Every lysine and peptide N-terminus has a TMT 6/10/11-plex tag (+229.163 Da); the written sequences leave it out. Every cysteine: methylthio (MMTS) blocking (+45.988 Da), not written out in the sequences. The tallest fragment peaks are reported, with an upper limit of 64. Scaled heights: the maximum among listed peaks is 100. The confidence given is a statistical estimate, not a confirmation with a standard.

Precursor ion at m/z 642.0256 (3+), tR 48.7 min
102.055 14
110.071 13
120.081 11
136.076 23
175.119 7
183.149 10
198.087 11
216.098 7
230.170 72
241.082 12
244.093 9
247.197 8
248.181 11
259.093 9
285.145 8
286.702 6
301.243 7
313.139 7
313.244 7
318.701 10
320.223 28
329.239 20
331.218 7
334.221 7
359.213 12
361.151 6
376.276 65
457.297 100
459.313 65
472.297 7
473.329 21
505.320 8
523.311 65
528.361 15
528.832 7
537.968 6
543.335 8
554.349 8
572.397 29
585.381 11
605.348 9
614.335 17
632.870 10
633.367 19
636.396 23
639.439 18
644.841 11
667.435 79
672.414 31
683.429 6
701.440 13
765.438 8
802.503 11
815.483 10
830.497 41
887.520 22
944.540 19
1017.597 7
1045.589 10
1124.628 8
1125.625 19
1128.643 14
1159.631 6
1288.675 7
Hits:
  VQPIYGGTNEIM(+15.99)K (confidence 99%)
Theoretical neutral mass: 1923.0541 Da | Precursor error: +0.4 ppm | Bond coverage: 12 of 12 | Precursor neutral mass: 1923.055 Da | Order taken from the database: none
Ions assigned:
102.055	immonium E
136.076	immonium Y
198.087	internal TN-H2O
216.098	internal TN
230.170	tag ion
244.093	internal NE
286.702	y3-CH4SO++
301.243	a1
318.701	y3++
329.239	b1
376.276	y1
457.297	b2
459.313	y2-CH4SO
523.311	y2
554.349	b3
572.397	y3-CH4SO
636.396	y3
639.439	a4
667.435	b4
701.440	y4-CH4SO
765.438	y4
802.503	a5
815.483	y5-CH4SO
830.497	b5
887.520	b6
944.540	b7
1017.597	a8
1045.589	b8
1159.631	b9
1288.675	b10

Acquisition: Sample species: Mus musculus. Sample conditions: strain: C57BL/6J; material: quadriceps muscle; extract: TiO2 phosphopeptide enrichment (acetyl-lysine flow-through); sex: male; mixed groups: young, aged, aged + Corylin, pooled reference. Proteolysis: trypsin. MS/MS acquired on Orbitrap Fusion Lumos.